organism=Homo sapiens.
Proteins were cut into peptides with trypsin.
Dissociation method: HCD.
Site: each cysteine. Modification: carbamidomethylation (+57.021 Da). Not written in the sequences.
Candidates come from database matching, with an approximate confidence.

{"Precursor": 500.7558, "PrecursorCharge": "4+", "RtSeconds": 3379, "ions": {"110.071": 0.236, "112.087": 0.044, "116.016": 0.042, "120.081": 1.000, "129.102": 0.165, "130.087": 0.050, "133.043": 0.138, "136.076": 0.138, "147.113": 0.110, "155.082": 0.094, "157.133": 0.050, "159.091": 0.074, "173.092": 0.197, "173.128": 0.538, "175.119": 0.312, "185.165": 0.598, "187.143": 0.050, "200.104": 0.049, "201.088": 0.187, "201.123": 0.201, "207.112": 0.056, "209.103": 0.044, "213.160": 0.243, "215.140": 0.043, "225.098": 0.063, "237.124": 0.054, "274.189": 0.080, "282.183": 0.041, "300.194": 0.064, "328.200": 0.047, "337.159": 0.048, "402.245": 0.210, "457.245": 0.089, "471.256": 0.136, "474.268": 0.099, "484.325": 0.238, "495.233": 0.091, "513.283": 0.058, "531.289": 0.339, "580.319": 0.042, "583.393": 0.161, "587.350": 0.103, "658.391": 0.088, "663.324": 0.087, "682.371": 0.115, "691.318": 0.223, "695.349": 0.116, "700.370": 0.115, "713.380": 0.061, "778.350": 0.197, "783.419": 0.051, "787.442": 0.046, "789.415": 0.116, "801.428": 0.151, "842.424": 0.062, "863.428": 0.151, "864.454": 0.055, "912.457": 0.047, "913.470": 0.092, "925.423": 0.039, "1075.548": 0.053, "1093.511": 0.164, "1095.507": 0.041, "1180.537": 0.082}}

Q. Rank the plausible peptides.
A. VLSIAQAHSPAFSCEQVR
Estimated probability: 99%

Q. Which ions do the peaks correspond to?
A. 175.119 [y1]; 274.189 [y2]; 402.245 [y3]; 531.289 [y4]; 691.318 [y5]; 778.350 [y6]; 925.423 [y7]; 1093.511 [y9]; 1180.537 [y10]; 213.160 [b2]; 300.194 [b3]; 513.283 [y4-H2O]; 337.159 [y5-H2O(2+)]; 282.183 [b3-H2O]; 185.165 [a2]; 173.128 [int(LS-CO)]; 200.104 [int(AQ)]; 201.123 [int(LS)]; 209.103 [int(AH)]; 225.098 [int(HS)]; 110.071 [imm H]; 112.087 [imm R-NH3]; 120.081 [imm F]; 133.043 [imm C(cam)]